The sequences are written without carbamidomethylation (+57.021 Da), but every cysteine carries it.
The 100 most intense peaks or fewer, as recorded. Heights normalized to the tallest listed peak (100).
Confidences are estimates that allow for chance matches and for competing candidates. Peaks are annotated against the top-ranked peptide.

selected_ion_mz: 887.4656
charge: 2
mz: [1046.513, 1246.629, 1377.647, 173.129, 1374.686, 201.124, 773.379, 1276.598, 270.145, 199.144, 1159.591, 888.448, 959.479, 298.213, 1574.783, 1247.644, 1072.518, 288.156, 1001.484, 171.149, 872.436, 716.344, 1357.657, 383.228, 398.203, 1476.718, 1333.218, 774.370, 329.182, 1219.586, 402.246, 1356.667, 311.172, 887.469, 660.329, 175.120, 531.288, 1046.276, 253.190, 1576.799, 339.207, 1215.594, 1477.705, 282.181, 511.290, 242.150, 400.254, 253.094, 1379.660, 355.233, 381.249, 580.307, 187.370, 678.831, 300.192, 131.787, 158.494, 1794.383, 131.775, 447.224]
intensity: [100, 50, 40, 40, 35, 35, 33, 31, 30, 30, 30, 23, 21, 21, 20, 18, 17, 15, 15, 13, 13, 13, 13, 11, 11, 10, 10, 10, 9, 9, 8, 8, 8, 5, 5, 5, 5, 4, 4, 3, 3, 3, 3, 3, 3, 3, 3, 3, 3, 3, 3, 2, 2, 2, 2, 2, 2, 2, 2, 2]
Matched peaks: 175.12 (y1+) | 716.34 (y6+) | 773.38 (y7+) | 872.44 (y8+) | 1001.48 (y9+) | 1072.52 (y10+) | 1219.59 (y11+) | 1276.60 (y12+) | 1377.65 (y13+) | 1476.72 (y14+) | 199.14 (b2+) | 298.21 (b3+) | 171.15 (a2+) | 887.47 (precursor++) | 282.18 (internal VVT-H2O) | 300.19 (internal VVT) | 447.22 (internal FAEV)
Proposed sequence: VVVVTGFAEVGPWGNSR
Estimated confidence: confident, 99%
Chemical formula: C81H124N22O23
Calculated mass: 1772.9210 Da
Precursor error: -2.4 ppm
Bonds covered: 11 of 16
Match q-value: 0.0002
Stretches of unproven order: P12-S16

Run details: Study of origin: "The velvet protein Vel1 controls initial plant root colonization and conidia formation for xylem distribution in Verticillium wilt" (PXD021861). Taxonomy: Verticillium dahliae JR2. The sample: strain: JR2; material: mycelium; medium: potato dextrose medium; time: 72 h growth; extract: GFP-Trap affinity pull-down. Digestion of the proteins employed trypsin. The instrument used was Q Exactive HF. Peaks come from MaxQuant's processed lists, in which most multiply charged fragments are given as 1+.